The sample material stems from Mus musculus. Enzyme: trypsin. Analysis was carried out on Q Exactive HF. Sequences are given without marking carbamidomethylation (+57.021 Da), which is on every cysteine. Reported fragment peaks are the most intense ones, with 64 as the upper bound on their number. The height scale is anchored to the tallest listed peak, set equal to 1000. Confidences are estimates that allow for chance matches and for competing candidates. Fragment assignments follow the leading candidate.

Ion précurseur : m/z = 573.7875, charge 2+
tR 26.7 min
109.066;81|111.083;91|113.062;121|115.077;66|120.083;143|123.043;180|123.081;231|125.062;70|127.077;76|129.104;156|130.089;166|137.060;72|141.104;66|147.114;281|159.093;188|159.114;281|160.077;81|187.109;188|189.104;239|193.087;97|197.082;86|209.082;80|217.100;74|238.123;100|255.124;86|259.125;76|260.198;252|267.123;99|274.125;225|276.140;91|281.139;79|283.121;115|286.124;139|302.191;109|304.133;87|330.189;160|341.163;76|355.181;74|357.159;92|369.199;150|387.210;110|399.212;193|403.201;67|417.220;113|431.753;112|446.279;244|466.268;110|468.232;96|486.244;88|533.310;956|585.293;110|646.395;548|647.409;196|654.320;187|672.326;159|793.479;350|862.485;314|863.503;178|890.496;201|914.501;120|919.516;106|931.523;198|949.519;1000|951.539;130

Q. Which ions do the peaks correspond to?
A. {"y1": 147.11, "y2": 260.20, "y3": 446.28, "y4": 533.31, "y5": 646.40, "b2": 187.11, "y1-H2O": 129.10, "y1-NH3": 130.09, "y7-H3PO4": 862.49, "y8-H3PO4": 949.52, "b4-H3PO4": 403.20, "a2": 159.11, "Imm-F": 120.08, "Imm-W": 159.09}

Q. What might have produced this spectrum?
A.
1. VSS(ph)FLSWIK | 99%

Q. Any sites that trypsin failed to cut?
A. None present.

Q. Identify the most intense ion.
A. That's y8-H3PO4 at m/z 949.519, in other words the last 8 residues (SSFLSWIK), charge 1+ after loss of phosphoric acid.

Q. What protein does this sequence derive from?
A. Granzyme B(G,H) (Gzmb, P04187), residues 233 to 241.